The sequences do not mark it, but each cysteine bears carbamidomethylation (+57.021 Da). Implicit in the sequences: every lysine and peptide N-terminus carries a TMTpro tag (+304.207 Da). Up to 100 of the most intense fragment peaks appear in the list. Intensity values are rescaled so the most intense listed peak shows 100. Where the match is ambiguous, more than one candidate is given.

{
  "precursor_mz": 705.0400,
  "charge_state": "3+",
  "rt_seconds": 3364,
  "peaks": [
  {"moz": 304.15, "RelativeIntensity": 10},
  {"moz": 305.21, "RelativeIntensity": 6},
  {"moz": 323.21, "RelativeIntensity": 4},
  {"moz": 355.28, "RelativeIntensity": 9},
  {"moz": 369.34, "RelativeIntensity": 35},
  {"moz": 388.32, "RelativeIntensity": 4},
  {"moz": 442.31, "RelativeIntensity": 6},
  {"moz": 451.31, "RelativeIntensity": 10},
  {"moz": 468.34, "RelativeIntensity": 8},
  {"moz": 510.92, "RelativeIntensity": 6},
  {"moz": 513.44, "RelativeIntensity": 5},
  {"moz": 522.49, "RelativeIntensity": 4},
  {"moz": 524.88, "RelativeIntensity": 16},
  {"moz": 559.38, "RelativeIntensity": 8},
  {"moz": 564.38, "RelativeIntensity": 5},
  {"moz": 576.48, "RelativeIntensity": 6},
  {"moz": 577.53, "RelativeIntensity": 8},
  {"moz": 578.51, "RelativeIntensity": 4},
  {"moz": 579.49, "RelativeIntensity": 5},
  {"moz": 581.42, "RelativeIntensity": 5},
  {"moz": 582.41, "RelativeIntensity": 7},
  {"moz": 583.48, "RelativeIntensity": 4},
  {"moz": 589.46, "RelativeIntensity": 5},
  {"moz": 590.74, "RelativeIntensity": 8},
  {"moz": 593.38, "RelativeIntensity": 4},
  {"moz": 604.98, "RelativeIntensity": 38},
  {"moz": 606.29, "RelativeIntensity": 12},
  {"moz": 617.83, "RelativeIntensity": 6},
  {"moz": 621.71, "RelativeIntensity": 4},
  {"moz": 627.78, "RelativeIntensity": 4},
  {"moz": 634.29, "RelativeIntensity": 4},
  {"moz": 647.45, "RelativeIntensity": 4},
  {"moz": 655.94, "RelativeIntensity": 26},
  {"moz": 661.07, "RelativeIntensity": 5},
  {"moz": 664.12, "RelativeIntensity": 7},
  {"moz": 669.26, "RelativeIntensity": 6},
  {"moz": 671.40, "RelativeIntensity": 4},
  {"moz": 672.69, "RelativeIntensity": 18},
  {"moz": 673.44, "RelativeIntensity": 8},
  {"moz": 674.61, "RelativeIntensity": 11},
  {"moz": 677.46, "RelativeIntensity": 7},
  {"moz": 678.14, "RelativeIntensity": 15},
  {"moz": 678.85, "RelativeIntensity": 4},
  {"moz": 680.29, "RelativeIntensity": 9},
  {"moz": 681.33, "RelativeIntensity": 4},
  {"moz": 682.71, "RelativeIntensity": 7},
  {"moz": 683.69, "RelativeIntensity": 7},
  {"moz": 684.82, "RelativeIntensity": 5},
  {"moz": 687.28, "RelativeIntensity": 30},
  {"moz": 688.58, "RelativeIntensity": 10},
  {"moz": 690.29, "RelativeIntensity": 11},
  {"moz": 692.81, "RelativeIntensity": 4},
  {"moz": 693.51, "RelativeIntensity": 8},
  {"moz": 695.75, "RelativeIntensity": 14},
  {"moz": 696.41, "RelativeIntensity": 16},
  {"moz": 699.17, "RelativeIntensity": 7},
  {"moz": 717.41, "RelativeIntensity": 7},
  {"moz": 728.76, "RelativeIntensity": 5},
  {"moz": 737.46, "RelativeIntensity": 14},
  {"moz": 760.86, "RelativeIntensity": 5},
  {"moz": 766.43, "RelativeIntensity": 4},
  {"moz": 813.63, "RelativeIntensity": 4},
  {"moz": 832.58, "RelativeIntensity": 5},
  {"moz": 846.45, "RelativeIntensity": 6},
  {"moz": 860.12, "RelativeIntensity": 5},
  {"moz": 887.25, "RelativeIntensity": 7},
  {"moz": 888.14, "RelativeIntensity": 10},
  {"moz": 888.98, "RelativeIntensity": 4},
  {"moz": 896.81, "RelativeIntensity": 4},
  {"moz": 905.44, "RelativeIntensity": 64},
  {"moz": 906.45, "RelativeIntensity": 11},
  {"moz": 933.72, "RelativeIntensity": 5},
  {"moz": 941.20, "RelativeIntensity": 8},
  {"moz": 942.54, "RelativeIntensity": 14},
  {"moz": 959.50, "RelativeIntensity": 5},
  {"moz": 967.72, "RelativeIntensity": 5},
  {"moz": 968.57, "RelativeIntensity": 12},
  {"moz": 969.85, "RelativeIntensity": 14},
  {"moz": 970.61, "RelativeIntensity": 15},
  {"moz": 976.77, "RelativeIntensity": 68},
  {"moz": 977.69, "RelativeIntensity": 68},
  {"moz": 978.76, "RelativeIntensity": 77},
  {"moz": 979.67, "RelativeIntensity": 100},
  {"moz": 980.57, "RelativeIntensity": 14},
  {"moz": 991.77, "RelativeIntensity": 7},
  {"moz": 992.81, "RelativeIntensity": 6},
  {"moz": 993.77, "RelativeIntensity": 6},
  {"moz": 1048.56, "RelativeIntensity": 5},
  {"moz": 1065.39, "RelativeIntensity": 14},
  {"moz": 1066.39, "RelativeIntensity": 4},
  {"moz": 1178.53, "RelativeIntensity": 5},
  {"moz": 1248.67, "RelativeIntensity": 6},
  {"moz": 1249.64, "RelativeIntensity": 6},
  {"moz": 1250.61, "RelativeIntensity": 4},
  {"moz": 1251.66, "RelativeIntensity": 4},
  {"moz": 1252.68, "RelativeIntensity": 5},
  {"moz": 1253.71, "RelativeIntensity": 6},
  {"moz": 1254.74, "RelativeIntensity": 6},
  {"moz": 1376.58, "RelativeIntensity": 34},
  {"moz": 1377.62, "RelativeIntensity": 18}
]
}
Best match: KPTLCPQSCEER
Probability correct: 0.99
Modifications: only the fixed ones; Theoretical neutral mass: 2112.0953 Da; Precursor mass error: +1.4 ppm; Matched intensity: 25%; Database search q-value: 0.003; From protein: von Willebrand factor (Vwf, F1M957); Protein's organism: Rattus norvegicus; Residues whose order the peaks leave open: P2-T3, P6-Q7, S8-E10
Peaks accounted for:
304.15 y2 +ER
680.29 y5 +SCE
1065.39 y8 +CPQ
1178.53 y9 +L
1376.58 y11 +PT
688.58 y11²⁺
737.46 b1 +K
369.34 b1²⁺
468.34 b3²⁺ +PT
604.98 b5²⁺ +LC
717.41 b7²⁺ +PQ
969.85 b11²⁺
524.88 b4²⁺ or y8-NH3²⁺
905.44 y7 or b10²⁺
681.33 y5 iso1
1066.39 y8 iso1
1377.62 y11 iso1

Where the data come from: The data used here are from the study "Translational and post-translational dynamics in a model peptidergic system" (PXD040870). Organism(s): Rattus norvegicus. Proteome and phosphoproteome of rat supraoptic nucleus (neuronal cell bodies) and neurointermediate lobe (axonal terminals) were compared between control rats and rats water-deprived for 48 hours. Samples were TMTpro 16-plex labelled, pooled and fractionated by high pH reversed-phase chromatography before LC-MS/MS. Experimental condition: strain: Sprague Dawley; material: supraoptic nucleus (neuronal cell bodies); group: treatments mixed within TMT plex: control and 48 h water deprivation; fraction: 12. Protein cleavage by trypsin. Recorded with CID fragmentation (instrument: Orbitrap Fusion Lumos). Expect fragment mass errors of up to 0.5 m/z.